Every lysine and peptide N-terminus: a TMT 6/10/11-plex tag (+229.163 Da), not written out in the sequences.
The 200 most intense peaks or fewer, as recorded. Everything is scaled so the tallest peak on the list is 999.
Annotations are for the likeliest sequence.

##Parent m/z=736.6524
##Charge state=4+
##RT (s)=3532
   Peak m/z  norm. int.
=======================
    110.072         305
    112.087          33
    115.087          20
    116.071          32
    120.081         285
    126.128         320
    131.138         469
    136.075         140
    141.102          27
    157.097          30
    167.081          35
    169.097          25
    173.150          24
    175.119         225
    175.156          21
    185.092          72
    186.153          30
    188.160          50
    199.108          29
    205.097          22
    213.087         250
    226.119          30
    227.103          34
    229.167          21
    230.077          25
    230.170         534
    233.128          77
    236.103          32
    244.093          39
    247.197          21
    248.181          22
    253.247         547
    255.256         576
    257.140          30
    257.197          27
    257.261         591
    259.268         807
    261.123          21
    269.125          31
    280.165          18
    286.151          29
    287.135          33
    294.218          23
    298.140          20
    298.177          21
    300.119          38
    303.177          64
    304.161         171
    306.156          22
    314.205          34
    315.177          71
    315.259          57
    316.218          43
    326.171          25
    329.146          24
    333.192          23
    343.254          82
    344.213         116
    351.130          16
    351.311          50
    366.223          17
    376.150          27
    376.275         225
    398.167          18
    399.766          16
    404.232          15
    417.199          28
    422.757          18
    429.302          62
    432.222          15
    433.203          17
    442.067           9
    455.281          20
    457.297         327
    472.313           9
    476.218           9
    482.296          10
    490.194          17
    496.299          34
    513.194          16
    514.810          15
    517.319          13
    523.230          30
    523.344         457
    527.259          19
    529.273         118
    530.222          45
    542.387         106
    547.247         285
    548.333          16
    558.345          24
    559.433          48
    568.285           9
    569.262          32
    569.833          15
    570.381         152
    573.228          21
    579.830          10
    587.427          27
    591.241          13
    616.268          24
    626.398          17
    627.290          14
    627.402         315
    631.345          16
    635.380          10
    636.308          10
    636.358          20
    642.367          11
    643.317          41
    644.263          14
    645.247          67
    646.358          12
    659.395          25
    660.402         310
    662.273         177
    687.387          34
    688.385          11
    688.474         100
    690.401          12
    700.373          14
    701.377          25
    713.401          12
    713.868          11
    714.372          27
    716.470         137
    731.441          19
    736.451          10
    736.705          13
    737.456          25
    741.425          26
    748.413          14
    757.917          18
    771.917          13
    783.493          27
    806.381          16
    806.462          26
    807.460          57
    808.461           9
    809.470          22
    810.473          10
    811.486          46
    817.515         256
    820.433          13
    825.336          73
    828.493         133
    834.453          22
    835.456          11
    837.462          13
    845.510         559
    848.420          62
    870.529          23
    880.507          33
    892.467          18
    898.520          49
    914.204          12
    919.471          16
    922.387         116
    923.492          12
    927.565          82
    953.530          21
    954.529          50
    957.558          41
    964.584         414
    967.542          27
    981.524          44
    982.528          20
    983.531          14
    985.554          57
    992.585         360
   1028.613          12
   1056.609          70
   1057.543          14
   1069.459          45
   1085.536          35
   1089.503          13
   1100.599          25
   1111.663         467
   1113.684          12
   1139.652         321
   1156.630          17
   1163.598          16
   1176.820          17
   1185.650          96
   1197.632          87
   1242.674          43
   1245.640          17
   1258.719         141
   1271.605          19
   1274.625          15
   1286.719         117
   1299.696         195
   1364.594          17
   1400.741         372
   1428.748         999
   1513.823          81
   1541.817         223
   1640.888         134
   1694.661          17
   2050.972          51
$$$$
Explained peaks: 376.275 (y1), 523.344 (y2), 660.402 (y3), 731.441 (y4), 366.223 (y4 2+), 828.493 (y5), 315.177 (y6 3+), 1156.630 (y9), 344.213 (b1), 399.766 (b3 2+), 927.565 (b4), 1056.609 (b5), 1185.650 (b6), 1242.674 (b7), 1299.696 (b8), 1428.748 (b9), 1541.817 (b10), 1640.888 (b11), 455.281 (b4-H2O 2+), 316.218 (a1), 1028.613 (a5), 1400.741 (a9), 1513.823 (a10), 244.093 (internal EGG), 306.156 (internal PAH), 329.146 (internal GGVD), 713.401 (internal PKEE), 110.072 (immonium H), 120.081 (immonium F), 230.170 (intact tag), 126.128 (reporter), 131.138 (reporter)
Best match: NPKEEEGGEIVFGGVDPAHFK 99%
Mods: only the fixed ones; Chemical formula: C125[13C]12H210N29[15N]3O39; Calculated mass: 2942.5747 Da; Bonds covered: 17 of 20; Source protein: Bifunctional AP-4-A phosphorylase/ADP sulfurylase (KIW84_014867, A0A9D5BP74); Residues: 224-244; Residues whose order the peaks leave open: P2-K3, G13-V15
Likely co-fragmented peptide: KEEFFFPYDNEER [z=3] - 175.119 (y1), 304.161 (y2), 433.203 (y3), 547.247 (y4), 662.273 (y5), 716.470 (b2), 825.336 (y6), 845.510 (b3), 922.387 (y7), 992.585 (b4), 1069.459 (y8), 1139.652 (b5), 1286.719 (b6)

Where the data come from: Sample species: Lathyrus oleraceus subsp. oleraceus. Sample details: material: seed protein isolate. Proteins were cut into peptides with trypsin. MS/MS acquired on Q Exactive.